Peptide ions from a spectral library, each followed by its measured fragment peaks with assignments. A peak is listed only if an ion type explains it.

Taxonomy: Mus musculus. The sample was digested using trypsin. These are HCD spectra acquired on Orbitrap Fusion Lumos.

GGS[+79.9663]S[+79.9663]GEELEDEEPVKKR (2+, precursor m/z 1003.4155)
(1371.719,308) (y11)
(1242.665,701) (y10)
(1129.582,877) (y9)
(1111.564,228) (y9-H2O)
(1000.537,550) (y8)
(954.425,603) (p-H3PO4++)
(885.515,538) (y7)
(867.505,212) (y7-H2O)
(813.903,212) (y14-H3PO4++)
(770.872,169) (y13-NH3++)
(756.471,364) (y6)
(627.430,999) (y5)
(431.308,288) (y3)
(316.116,156) (int GEE)
(303.214,332) (y2)
(175.119,544) (y1)
Est. probability: 0.99

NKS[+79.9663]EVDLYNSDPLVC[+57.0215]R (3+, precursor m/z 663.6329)
(960.459,152) (y8)
(943.432,44) (y8-NH3)
(931.458,68) (b8-H3PO4)
(866.371,104) (b7)
(846.413,104) (y7)
(768.391,146) (b7-H3PO4)
(759.384,85) (y6)
(753.286,101) (b6)
(655.309,64) (b6-H3PO4)
(644.356,999) (y5)
(638.261,39) (b5)
(627.331,40) (y5-NH3)
(547.303,126) (y4)
(434.219,117) (y3)
(335.151,73) (y2)
(322.681,169) (y5++)
(278.114,70) (int YN)
(243.145,65) (b2)
(229.118,53) (int EV)
(226.118,46) (b2-NH3)
(211.144,41) (int PL)
(202.083,42) (int NS)
(201.123,91) (int EV-CO)
(183.149,48) (int PL-CO)
(175.119,79) (y1)
Est. probability: 0.99